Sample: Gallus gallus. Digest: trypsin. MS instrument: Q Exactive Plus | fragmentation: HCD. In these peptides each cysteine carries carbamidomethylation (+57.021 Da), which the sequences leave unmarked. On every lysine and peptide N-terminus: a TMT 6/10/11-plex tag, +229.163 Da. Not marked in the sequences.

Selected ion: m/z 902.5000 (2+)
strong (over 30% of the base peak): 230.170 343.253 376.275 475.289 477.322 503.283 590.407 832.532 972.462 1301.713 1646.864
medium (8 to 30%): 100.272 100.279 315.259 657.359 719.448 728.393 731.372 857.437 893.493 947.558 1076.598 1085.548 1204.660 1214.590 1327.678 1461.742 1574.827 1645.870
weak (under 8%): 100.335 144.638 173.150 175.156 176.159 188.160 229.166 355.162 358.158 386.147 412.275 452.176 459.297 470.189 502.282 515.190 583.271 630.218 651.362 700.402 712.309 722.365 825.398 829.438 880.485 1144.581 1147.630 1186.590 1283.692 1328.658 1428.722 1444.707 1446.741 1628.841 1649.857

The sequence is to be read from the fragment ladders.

Taking the precursor at m/z 902.5000 with its charge of 2+, we get a neutral mass of 1802.985 Da.

Series: y; read from: C-terminus; start: water plus a proton (19.018):
y1 376.275: +357.257 = K(+229.16)
y2 477.322: +101.047 = T
y3 590.407: +113.085 = L/I
y4 719.448: +129.041 = E
y5 832.532: +113.084 = L/I
y6 947.558: +115.026 = D
y7 1076.598: +129.040 = E
y8 1147.630: +71.032 = A
y9 1204.660: +57.030 = G
y10 1301.713: +97.053 = P
y11 1461.742: +160.029 = C(+57.02)
Between the last y ion and the whole peptide (MH+): 342.25 = L/I with the terminal +229.16

The b ladder begins at 1.007 (a proton) and is read from the N-terminus:
b1 343.253: +342.246 = L/I with the terminal +229.16
b2 503.283: +160.030 = C(+57.02)
b4 657.359: +154.076 = a gap (could be G + P, in either order)
b5 728.393: +71.034 = A
b6 857.437: +129.044 = E
b7 972.462: +115.025 = D
b8 1085.548: +113.086 = L/I
b9 1214.590: +129.042 = E
b10 1327.678: +113.088 = L/I
b11 1428.722: +101.044 = T
Remaining mass between the last b ion and MH+ - H2O: 357.26 = K(+229.16)

We match the spectrum to LCPGAEDLEITK, calculated mass 1802.985 Da. The masses do not tell L from I, so that choice is not read from the ladders.

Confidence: 99%
What each peak is: 230.170 [whole tag], 315.259 [a1], 343.253 [b1], 355.162 [int PGAE], 358.158 [int EDL], 376.275 [y1], 386.147 [int CPGA], 470.189 [int PGAED], 475.289 [a2], 477.322 [y2], 503.283 [b2], 583.271 [int PGAEDL], 590.407 [y3], 651.362 [y10++], 657.359 [b4], 700.402 [a5], 719.448 [y4], 722.365 [y11-H2O++], 728.393 [b5], 731.372 [y11++], 829.438 [a6], 832.532 [y5], 857.437 [b6], 893.493 [p-H2O++], 947.558 [y6], 972.462 [b7], 1076.598 [y7], 1085.548 [b8], 1147.630 [y8], 1186.590 [a9], 1204.660 [y9], 1214.590 [b9], 1283.692 [y10-H2O], 1301.713 [y10], 1327.678 [b10], 1428.722 [b11], 1444.707 [y11-NH3], 1461.742 [y11]